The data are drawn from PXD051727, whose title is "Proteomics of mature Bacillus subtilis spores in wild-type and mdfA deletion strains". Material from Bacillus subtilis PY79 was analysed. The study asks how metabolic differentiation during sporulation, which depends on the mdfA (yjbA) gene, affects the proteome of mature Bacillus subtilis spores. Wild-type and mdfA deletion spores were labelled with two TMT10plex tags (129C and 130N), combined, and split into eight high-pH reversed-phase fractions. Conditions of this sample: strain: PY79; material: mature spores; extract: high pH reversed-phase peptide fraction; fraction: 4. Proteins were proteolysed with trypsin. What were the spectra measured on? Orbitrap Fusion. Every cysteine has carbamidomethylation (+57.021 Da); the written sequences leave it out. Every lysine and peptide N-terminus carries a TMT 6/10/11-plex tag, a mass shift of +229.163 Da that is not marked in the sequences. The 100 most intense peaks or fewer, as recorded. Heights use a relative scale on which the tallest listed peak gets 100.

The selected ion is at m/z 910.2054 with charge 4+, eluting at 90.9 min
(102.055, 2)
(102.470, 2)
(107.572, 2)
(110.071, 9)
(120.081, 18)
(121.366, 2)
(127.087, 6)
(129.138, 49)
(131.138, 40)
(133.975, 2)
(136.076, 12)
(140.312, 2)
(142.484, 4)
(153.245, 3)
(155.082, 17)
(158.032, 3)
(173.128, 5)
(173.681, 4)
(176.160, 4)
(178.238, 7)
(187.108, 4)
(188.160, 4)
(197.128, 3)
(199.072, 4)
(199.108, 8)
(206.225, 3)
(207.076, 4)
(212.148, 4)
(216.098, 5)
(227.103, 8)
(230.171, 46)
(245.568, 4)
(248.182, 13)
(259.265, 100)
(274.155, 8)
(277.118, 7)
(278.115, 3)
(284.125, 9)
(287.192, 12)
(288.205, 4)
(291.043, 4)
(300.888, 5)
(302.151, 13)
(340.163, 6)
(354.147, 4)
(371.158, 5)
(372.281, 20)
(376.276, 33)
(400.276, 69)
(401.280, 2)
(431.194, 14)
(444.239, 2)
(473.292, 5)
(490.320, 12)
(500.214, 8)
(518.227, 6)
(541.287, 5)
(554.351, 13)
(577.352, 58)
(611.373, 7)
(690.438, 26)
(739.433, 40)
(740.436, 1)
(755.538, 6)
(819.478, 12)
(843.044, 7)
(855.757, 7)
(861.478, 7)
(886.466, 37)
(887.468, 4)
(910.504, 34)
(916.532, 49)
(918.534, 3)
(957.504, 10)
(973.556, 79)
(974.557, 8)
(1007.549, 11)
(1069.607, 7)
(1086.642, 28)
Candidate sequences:
1) GIPGGQM(ox)ANTEDVENYPGFESILGPELSNK	99%
Modifications: oxidation on M7 | Elemental formula: C153[13C]8H251N37[15N]2O54S | Monoisotopic mass: 3636.8023 Da | Precursor error: -2.7 ppm | Intensity explained: 73% | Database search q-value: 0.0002
Interpreted peaks: y7 973.556, b2 400.276, y3 577.352, reporter 129.138, y6 916.532, tag ion 230.171, b6 739.433, reporter 131.138, b7 886.466, y1 376.276, y8 1086.642, y4 690.438, a2 372.281, Imm-F 120.081, int(PG) 155.082, int(PGFE) 431.194, int(PGF) 302.151, b4 554.351, y5 819.478, b1 287.192, Imm-Y 136.076, y2 490.320, b9-64 1007.549, b8 957.504, int(GPE) 284.125, y7 isotope 974.557, int(PE) 227.103, int(PE-28) 199.108, b5 611.373, int(FE) 277.118, y8-17 1069.607, int(PG-28) 127.087, int(PGFES) 518.227, int(PGGQ) 340.163, y2-17 473.292, int(NT) 216.098, b7 isotope 887.468, int(NY) 278.115, Imm-E 102.055, b2 isotope 401.280, b6 isotope 740.436